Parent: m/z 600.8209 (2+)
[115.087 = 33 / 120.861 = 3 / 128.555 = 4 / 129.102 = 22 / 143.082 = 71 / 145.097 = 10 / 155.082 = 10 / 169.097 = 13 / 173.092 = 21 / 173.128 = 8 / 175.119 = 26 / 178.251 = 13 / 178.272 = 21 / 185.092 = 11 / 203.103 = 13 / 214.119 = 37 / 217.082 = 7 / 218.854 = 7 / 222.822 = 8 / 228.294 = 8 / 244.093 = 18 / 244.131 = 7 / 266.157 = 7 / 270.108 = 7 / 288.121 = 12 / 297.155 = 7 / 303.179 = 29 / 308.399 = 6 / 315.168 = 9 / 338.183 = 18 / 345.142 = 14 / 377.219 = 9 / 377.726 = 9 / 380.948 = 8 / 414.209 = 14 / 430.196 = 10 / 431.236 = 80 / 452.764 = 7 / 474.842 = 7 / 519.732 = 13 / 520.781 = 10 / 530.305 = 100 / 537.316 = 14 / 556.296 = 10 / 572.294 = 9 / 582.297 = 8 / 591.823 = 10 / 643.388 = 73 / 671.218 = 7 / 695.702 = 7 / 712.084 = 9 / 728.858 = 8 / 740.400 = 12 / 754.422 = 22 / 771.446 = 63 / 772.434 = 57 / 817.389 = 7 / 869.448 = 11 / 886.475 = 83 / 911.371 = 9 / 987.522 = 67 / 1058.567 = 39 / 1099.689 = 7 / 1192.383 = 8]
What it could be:
1) AAATDQLVQQR	0.99
Calculated mass: 1199.6258 Da | Mass error: +1.2 ppm | Protein match: E3 ubiquitin-protein ligase TRIM22 (TRIM22, Q8IYM9) | Species: Homo sapiens
Explained peaks:
m/z 530.305: y4
m/z 886.475: y7
m/z 431.236: y3
m/z 643.388: y5
m/z 143.082: b2
m/z 987.522: y8
m/z 771.446: y6
m/z 1058.567: y9
m/z 214.119: b3
m/z 115.087: a2
m/z 303.179: y2
m/z 175.119: y1
m/z 754.422: y6-NH3
m/z 173.092: internal AT
m/z 244.093: internal DQ
m/z 345.142: internal TDQ
m/z 414.209: y3-NH3
m/z 288.121: internal ATD
m/z 869.448: y7-NH3
m/z 430.196: b5
m/z 155.082: internal AT-H2O
m/z 520.781: y9-H2O++
m/z 556.296: y10-H2O++
m/z 145.097: internal AT-CO
m/z 315.168: b4
m/z 217.082: internal TD
m/z 297.155: b4-H2O
m/z 270.108: internal ATD-H2O
m/z 244.131: internal AAT

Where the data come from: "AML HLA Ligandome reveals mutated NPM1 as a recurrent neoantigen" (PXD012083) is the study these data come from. Sample: Homo sapiens. Sample details: clinical group: acute myeloid leukemia; extract: HLA-bound peptides (immunoprecipitation). Which protease was used? None; the peptides were measured undigested. Fragmented by HCD.